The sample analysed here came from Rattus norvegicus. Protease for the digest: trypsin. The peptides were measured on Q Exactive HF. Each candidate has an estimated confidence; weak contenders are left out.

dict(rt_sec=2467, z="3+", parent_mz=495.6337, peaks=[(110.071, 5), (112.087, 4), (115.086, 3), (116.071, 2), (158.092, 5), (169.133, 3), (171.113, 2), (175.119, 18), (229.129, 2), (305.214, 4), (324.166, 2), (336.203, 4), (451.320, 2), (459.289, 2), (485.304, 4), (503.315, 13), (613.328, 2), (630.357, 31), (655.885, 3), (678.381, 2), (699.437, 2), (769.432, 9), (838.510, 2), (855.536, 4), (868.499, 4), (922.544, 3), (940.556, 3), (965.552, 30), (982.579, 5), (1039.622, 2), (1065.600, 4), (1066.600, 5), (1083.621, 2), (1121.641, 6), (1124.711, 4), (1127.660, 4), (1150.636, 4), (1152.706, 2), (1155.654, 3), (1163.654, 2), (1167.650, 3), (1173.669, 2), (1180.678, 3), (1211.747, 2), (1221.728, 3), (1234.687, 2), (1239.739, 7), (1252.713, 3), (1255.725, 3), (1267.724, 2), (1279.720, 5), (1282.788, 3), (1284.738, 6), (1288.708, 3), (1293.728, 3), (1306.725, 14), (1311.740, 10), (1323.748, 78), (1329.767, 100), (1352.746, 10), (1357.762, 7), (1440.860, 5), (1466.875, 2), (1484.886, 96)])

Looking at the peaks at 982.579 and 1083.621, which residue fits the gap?
Between the peaks lies a gap of 101.042, matching threonine (T), for which the residue mass is 101.048.

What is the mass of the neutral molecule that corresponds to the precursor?
It is 1483.879 Da, since (m/z − 1.00728) × 3 gives that value.

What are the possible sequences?
1. (tmtpro)-PTPVRPSLSAR - 99%

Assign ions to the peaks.
175.119 is y1+, 630.357 is y6+, 982.579 is y9+, 1083.621 is y10+, 503.315 is b2+, 699.437 is b4+, 855.536 is b5+, 1039.622 is b7+, 1152.706 is b8+, 1239.739 is b9+, 655.885 is b10++, 158.092 is y1-NH3+, 229.129 is y2-NH3+, 613.328 is y6-NH3+, 769.432 is y7-NH3+, 868.499 is y8-NH3+, 965.552 is y9-NH3+, 1066.600 is y10-NH3+, 485.304 is b2-H2O+, 838.510 is b5-NH3+, 1221.728 is b9-H2O+, 1124.711 is a8+, 1211.747 is a9+, 1484.886 is parent+, 112.087 is immonium R-NH3, 305.214 is whole tag